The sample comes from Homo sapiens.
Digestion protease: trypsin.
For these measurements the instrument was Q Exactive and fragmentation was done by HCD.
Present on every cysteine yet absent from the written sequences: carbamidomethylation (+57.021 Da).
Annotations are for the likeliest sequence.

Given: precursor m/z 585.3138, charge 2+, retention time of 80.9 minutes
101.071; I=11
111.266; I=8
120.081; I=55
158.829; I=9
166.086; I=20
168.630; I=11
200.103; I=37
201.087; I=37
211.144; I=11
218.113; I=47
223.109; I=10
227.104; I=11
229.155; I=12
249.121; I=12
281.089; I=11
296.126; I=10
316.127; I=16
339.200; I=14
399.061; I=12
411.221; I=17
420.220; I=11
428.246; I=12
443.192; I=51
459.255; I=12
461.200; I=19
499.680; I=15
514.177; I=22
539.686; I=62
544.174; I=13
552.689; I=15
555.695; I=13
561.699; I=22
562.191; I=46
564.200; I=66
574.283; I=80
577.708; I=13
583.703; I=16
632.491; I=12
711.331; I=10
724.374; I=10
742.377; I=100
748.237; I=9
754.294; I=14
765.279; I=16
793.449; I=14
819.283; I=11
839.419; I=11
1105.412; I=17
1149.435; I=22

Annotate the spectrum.
ion	m/z
y2+	218.113
y4+	428.246
b4+	461.200
b5+	574.283
b7+	742.377
b8+	839.419
y2-H2O+	200.103
y2-NH3+	201.087
y4-NH3+	411.221
b3-H2O+	296.126
b4-H2O+	443.192
b7-H2O+	724.374
int(IP)	211.144
int(TF)	249.121
int(PIQ)	339.200
int(PTFI)	459.255
Imm-Q	101.071
Imm-F	120.081

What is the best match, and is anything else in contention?
- DPTFIPAPIQA - secure, 99%

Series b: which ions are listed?
b4, b5, b7 and b8.

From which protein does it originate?
Angiotensinogen (AGT, P01019), residues 55 to 65.